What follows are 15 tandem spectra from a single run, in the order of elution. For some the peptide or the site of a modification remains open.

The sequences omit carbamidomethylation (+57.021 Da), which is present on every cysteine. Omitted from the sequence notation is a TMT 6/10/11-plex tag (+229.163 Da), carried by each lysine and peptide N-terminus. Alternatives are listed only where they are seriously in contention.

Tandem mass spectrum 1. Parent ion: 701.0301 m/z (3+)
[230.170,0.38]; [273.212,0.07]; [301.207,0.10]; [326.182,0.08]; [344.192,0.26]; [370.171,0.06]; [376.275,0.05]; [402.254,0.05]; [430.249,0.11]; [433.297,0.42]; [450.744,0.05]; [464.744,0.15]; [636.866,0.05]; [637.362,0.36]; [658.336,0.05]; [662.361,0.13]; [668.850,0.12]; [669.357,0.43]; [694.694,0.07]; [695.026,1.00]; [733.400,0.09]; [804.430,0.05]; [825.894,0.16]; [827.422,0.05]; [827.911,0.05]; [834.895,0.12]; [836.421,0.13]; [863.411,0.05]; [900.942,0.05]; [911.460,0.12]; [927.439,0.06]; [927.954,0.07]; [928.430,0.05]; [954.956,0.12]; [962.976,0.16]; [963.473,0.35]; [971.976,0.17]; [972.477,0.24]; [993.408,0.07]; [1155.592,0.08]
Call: AEGGGGGGRP(ox)GAQAAGGDGK
Confidence: very low
Peak labels:
  230.170 whole tag
  273.212 a1
  301.207 b1
  370.171 int. P(ox)GAQ
  376.275 y1
  402.254 a2
  430.249 b2
  433.297 y2
  464.744 b9^2
  658.336 b6
  662.361 y5
  695.026 prec-18^3
  733.400 y6
  804.430 y7
  825.894 b18-18^2
  827.422 y18-18^2
  827.911 y18-17^2
  834.895 b18^2
  836.421 y18^2
  863.411 b19^2
  900.942 y19^2
  911.460 b9-17
  1155.592 y11-18

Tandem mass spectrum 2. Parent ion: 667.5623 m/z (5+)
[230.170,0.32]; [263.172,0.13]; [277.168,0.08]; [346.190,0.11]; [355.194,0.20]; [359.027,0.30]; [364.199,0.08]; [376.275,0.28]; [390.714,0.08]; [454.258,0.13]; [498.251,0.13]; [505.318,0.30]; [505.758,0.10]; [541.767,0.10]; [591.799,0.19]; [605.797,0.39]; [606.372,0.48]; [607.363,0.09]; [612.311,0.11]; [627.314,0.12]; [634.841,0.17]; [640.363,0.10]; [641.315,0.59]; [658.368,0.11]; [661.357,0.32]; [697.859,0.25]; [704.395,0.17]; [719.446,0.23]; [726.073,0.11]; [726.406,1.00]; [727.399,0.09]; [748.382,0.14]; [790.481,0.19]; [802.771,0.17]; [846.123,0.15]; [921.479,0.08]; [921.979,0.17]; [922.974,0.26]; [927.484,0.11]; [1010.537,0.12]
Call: HSVSSAETQPAKEDGKEMEVEK at M+1
Confidence: high
Mods: only the fixed ones | Formula: C131[13C]16H242N32[15N]4O48S | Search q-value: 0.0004
Peak labels:
  230.170 whole tag
  277.168 b3^2
  355.194 b5-18^2
  364.199 b5^2
  376.275 y1
  390.714 b6-18^2
  454.258 b2
  505.318 y2
  505.758 b8-18^2
  627.314 b10^2
  640.363 b4
  704.395 y8^2
  726.406 y13^3
  727.399 b5
  802.771 y15^3
  927.484 b7

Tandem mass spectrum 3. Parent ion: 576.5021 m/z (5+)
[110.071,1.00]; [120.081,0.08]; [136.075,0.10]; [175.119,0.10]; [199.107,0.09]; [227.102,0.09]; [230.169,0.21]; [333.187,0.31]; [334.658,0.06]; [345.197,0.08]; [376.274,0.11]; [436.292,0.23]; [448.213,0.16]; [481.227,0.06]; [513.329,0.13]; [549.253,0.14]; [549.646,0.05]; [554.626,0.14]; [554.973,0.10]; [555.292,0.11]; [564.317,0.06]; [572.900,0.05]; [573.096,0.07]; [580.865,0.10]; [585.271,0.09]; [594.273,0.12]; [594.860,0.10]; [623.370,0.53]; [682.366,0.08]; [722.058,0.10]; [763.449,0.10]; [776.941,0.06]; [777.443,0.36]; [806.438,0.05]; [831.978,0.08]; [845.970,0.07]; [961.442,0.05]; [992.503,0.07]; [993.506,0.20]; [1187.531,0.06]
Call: GINKPGYGPPNHPEAGFHTN(deam)GTR at M+1
Confidence: low
Peak labels:
  110.071 imm. H
  120.081 imm. F
  136.075 imm. Y
  175.119 y1
  199.107 int. PE-28
  227.102 int. PE
  230.169 whole tag
  333.187 y3
  334.658 y6-18^2
  436.292 b4^2
  448.213 y4
  481.227 y9^2
  513.329 b6^2
  549.253 y5
  564.317 b12^3
  572.900 prec-17^5
  573.096 prec-17^5 iso1
  585.271 y11-18^2
  594.273 y11^2
  594.860 b7^2
  623.370 b8^2
  682.366 b16^3
  777.443 b11^2
  845.970 b12^2
  961.442 y9
  1187.531 y11

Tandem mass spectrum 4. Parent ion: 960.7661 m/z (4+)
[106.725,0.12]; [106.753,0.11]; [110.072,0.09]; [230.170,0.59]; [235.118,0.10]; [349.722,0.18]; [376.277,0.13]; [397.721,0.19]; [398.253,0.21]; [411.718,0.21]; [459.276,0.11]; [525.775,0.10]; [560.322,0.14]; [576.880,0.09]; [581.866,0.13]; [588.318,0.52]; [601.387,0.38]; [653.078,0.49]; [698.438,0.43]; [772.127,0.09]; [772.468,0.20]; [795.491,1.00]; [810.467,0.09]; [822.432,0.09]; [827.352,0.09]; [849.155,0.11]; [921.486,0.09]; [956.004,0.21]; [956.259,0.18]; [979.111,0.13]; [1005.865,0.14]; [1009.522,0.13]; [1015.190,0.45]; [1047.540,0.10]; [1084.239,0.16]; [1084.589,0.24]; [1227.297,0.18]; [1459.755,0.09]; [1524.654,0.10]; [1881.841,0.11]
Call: TQEPHVEEDDDELDGKLNYKPPPQK at M+2
Confidence: very high
Mods: only the fixed ones | Formula: C158[13C]16H273N37[15N]4O55 | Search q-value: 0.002
Peak labels:
  110.072 imm. H
  230.170 whole tag
  235.118 int. PH
  349.722 y4^2
  376.277 y1
  398.253 y5^2
  411.718 b5^2
  459.276 b2
  525.775 b7^2
  560.322 a3
  576.880 y6^2
  588.318 b3
  601.387 y3
  653.078 y11^3
  698.438 y4
  772.127 y14^3
  772.468 y14^3 iso1
  795.491 y5
  810.467 y15^3
  822.432 b5
  827.352 b12^2
  921.486 b6
  956.004 prec-17^4
  956.259 prec-17^4 iso1
  979.111 y11^2
  1015.190 b20^3
  1047.540 b21^3
  1084.239 y22^3
  1524.654 b11
  1881.841 b14

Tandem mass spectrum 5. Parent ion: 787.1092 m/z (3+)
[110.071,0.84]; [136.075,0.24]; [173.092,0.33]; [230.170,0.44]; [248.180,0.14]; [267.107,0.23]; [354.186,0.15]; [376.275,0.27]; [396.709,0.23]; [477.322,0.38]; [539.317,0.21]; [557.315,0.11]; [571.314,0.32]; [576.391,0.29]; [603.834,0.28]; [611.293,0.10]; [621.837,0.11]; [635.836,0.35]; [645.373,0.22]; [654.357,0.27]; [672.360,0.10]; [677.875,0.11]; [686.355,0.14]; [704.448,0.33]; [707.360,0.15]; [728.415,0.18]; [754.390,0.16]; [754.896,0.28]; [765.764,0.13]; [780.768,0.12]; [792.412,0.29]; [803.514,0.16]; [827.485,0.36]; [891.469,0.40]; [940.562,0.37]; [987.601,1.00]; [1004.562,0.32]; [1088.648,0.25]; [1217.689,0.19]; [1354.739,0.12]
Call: TLSGGM(ox)VIHETPSVQVTK at M+1
Confidence: very high
Mods: oxidation on M6 | Formula: C97[13C]8H178N24[15N]2O32S | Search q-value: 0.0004
Peak labels:
  110.071 imm. H
  230.170 whole tag
  267.107 int. HE
  376.275 y1
  477.322 y2
  571.314 b9^2
  576.391 y3
  635.836 b10^2
  645.373 b5
  677.875 y10^2
  686.355 b11^2
  704.448 y4
  728.415 b6-64
  780.768 prec-18^3
  792.412 b6
  803.514 y5
  827.485 b7-64
  891.469 b7
  940.562 b8-64
  987.601 y7
  1004.562 b8
  1088.648 y8
  1217.689 y9
  1354.739 y10

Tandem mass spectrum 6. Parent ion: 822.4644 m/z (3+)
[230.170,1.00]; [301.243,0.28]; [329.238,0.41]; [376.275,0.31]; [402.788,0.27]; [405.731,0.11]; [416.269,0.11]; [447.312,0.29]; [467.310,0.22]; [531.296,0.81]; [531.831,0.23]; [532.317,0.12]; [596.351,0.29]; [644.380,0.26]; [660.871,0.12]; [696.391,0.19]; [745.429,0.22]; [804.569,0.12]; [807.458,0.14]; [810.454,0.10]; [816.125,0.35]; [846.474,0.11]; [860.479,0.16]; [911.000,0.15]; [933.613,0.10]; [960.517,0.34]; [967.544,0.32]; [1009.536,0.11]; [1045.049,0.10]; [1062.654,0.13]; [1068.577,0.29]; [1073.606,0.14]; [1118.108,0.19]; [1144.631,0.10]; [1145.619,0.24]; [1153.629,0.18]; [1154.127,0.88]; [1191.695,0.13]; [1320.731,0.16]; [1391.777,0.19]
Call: VSDLTTNLAEEEEKAK at M+1
Confidence: very high
Mods: only the fixed ones | Formula: C98[13C]12H185N22[15N]3O37 | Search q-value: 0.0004
Peak labels:
  230.170 whole tag
  301.243 a1
  329.238 b1
  376.275 y1
  402.788 y3^2
  416.269 b2
  447.312 y2
  467.310 y4^2
  531.296 b3
  531.831 y5^2
  596.351 y6^2
  644.380 b4
  660.871 y7^2
  696.391 y8^2
  745.429 b5
  804.569 y3
  816.125 prec-18^3
  846.474 b6
  860.479 y11^2
  911.000 y12^2
  933.613 y4
  960.517 b7
  967.544 y13^2
  1009.536 b14^2
  1045.049 b15^2
  1062.654 y5
  1068.577 y15^2
  1073.606 b8
  1144.631 b9
  1191.695 y6
  1320.731 y7
  1391.777 y8

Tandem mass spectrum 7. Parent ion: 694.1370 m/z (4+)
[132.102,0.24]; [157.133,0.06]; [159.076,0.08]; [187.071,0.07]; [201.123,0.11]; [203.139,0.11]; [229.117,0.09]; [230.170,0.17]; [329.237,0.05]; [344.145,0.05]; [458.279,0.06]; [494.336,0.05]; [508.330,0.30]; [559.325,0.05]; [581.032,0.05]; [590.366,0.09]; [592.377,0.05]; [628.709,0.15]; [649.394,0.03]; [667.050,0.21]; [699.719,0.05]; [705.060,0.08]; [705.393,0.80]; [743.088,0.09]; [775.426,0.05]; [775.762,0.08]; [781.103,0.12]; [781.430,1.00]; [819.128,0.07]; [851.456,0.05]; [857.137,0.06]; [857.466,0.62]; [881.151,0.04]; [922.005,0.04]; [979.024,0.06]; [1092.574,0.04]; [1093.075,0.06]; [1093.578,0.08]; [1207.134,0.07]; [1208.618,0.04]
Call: VETVKPANNKDDDIDIDAI at M+1
Confidence: very high
Mods: only the fixed ones | Formula: C112[13C]12H205N26[15N]3O41 | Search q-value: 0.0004
Peak labels:
  132.102 y1
  159.076 int. DA-28
  187.071 int. DA
  201.123 int. TV
  203.139 y2
  229.117 int. DI
  230.170 whole tag
  329.237 b1
  344.145 int. DDI
  458.279 b2
  508.330 b5^2
  559.325 b3
  590.366 b10^3
  592.377 b7^2
  628.709 b11^3
  649.394 b8^2
  667.050 b12^3
  705.393 b13^3
  743.088 b14^3
  781.430 b15^3
  819.128 b16^3
  857.466 b17^3
  881.151 b18^3

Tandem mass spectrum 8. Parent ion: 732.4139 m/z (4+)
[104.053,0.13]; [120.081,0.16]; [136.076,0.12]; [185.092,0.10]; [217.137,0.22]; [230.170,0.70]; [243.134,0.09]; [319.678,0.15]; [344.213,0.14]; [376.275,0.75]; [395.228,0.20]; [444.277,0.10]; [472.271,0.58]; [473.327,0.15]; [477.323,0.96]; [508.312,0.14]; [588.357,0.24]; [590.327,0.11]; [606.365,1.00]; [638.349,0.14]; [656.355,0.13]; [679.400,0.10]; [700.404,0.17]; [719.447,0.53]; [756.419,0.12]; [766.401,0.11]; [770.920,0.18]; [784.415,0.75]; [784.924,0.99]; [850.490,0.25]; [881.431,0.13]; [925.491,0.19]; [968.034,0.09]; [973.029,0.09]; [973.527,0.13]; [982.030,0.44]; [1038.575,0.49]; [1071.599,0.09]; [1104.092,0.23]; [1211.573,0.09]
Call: NQPSQPSNEKPPSLLMIETK at M+1
Confidence: very high
Mods: only the fixed ones | Formula: C120[13C]12H220N29[15N]3O39S | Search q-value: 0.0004
Peak labels:
  104.053 imm. M
  185.092 int. PS
  230.170 whole tag
  243.134 int. IE
  344.213 b1
  376.275 y1
  395.228 int. PPSL
  444.277 a2
  472.271 b2
  477.323 y2
  508.312 int. PPSLL
  588.357 y3-18
  606.365 y3
  638.349 b4-18
  656.355 b4
  679.400 y10^2
  719.447 y4
  756.419 a5
  766.401 b5-18
  784.415 b5
  784.924 b10^2
  850.490 y5
  925.491 b13^2
  973.029 b14-18^2
  973.527 b14-17^2
  982.030 b14^2
  1038.575 b15^2
  1104.092 b16^2
  1211.573 b9

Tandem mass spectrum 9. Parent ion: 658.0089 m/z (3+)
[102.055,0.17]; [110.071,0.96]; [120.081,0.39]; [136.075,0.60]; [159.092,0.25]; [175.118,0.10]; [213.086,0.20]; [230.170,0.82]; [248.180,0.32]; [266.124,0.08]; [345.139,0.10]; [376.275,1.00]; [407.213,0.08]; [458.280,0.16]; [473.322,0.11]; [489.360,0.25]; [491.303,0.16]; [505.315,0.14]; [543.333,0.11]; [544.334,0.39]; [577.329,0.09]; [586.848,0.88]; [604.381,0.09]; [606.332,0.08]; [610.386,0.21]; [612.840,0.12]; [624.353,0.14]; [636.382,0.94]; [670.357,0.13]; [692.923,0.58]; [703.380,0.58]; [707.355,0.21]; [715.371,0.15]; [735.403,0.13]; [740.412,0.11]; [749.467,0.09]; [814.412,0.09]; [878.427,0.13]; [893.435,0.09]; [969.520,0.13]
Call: EVPCYVFDEDLK
Confidence: high
Mods: only the fixed ones | Formula: C84[13C]8H140N16[15N]2O27S
Peak labels:
  102.055 imm. E
  120.081 imm. F
  136.075 imm. Y
  230.170 whole tag
  376.275 y1
  458.280 b2
  489.360 y2
  604.381 y3
  715.371 b4
  878.427 b5

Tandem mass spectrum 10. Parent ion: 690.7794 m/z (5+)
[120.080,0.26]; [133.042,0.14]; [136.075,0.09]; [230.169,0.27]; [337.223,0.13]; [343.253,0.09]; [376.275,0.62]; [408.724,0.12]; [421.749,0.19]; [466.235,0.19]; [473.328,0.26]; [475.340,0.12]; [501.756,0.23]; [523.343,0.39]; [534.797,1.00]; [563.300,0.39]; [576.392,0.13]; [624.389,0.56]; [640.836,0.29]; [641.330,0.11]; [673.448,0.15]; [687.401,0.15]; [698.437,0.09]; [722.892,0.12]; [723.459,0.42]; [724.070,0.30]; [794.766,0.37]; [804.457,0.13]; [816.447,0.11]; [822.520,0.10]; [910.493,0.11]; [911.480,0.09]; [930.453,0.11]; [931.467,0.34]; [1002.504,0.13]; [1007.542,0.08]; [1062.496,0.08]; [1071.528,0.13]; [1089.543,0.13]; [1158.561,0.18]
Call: AFDLRPPFAVPEQKDPDPEFPTVK with a sodium ion in place of a proton (+21.982 Da); the site is not settled
Confidence: low
Peak labels:
  120.080 imm. F
  230.169 whole tag
  337.223 y4^2
  376.275 y1
  475.340 y2
  534.797 y7^2
  563.300 b3
  576.392 y3
  640.836 y9^2
  641.330 int. PFAVPE
  673.448 y4
  724.070 b15^3
  794.766 b17^3

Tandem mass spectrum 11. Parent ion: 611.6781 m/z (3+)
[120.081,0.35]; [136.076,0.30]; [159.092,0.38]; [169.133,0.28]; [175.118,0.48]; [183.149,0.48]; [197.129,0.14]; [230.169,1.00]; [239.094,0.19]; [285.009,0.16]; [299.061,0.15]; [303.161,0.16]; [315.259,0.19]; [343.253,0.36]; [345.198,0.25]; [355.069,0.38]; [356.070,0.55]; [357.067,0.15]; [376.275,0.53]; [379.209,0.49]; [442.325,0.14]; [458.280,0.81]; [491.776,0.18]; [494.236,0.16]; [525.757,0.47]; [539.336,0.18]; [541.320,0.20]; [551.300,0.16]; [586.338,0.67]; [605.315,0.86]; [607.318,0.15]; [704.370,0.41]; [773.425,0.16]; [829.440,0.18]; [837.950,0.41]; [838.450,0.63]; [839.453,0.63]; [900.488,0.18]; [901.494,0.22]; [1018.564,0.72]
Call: IVLLDCSLEYK, carrying a sodium ion in place of a proton (+21.982 Da) at an undetermined site
Confidence: low
Peak labels:
  136.076 imm. Y
  230.169 whole tag
  315.259 a1
  343.253 b1
  376.275 y1
  442.325 b2
  525.757 y6^2
  539.336 y2

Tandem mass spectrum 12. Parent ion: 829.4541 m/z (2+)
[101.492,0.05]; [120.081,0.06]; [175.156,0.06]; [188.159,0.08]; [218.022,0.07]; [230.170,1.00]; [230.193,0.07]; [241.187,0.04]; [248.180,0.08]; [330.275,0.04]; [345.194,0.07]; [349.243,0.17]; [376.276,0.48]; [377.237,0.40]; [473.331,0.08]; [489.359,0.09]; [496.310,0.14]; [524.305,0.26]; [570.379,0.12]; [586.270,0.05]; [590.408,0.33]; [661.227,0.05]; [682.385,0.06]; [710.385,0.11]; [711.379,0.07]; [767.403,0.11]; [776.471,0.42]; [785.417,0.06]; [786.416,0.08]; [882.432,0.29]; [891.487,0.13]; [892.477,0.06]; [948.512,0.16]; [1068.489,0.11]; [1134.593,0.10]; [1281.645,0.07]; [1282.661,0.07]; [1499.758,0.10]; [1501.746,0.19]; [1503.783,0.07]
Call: FFWGN(deam)ADTLK
Confidence: very high
Mods: deamidation on N5 | Formula: C74[13C]8H118N14[15N]2O20 | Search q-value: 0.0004
Peak labels:
  120.081 imm. F
  230.170 whole tag
  349.243 a1
  376.276 y1
  377.237 b1
  489.359 y2
  496.310 a2
  524.305 b2
  590.408 y3
  682.385 a3
  710.385 b3
  767.403 b4
  776.471 y5
  882.432 b5
  891.487 y6
  948.512 y7
  1068.489 b7
  1134.593 y8
  1281.645 y9

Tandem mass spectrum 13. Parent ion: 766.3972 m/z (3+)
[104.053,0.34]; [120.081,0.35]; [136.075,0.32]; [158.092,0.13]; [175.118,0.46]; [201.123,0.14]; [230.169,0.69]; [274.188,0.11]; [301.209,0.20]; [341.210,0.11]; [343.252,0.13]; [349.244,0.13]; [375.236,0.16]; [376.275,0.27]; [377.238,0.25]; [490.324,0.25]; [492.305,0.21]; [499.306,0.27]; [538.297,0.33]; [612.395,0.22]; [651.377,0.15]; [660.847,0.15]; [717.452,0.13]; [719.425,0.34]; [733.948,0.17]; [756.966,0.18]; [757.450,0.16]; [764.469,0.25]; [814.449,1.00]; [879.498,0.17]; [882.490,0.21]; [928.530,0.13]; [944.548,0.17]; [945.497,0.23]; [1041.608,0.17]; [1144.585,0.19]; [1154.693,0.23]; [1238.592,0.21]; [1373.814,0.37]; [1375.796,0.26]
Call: APTISDMLDDEDLLYTVR at M+1
Confidence: high
Mods: only the fixed ones | Formula: C97[13C]4H163N22[15N]O35S | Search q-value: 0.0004
Peak labels:
  104.053 imm. M
  136.075 imm. Y
  158.092 y1-17
  175.118 y1
  201.123 int. IS
  230.169 whole tag
  274.188 y2
  301.209 b1
  375.236 y3
  499.306 b3
  538.297 y4
  612.395 b4
  651.377 y5
  764.469 y6
  814.449 b6
  879.498 y7
  945.497 b7
  1238.592 y10

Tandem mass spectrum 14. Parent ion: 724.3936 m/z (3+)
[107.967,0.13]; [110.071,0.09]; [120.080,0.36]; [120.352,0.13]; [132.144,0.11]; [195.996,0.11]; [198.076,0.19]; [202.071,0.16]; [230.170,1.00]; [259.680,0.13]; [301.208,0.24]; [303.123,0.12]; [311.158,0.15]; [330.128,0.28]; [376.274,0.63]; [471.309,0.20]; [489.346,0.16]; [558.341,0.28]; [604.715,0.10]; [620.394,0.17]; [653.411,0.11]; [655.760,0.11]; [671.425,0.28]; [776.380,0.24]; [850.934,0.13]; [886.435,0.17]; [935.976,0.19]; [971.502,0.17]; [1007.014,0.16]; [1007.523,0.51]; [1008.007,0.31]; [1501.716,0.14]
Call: AVASLPPEQMFELMK plus a sodium ion in place of a proton (+21.982 Da), site not determined
Confidence: high
Peak labels:
  120.080 imm. F
  230.170 whole tag
  301.208 b1
  376.274 y1
  471.309 b3
  558.341 b4
  620.394 y3
  653.411 b5-18
  671.425 b5
  850.934 y12^2
  886.435 y13^2
  935.976 y14^2

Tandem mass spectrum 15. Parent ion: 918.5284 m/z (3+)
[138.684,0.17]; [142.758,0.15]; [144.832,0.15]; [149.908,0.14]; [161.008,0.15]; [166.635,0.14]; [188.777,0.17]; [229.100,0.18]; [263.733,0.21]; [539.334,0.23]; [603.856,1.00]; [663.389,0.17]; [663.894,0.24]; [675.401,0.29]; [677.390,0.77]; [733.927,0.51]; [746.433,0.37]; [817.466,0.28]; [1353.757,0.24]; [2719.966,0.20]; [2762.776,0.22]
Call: KITFEEFLPMLQAAANNK at M+1
Confidence: high
Mods: only the fixed ones | Formula: C118[13C]12H209N26[15N]3O33S | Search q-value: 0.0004
Peak labels:
  229.100 int. PM
  539.334 b5^2
  603.856 b6^2
  675.401 y4
  677.390 b7^2
  733.927 b8^2
  746.433 y5
  817.466 y6
  1353.757 b7

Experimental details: Species sampled: Gallus gallus. The sample: strain: specific-pathogen-free chicken; material: bursa of Fabricius; fraction: 5. Protease: trypsin. MS2 spectra: HCD, acquired on Q Exactive Plus.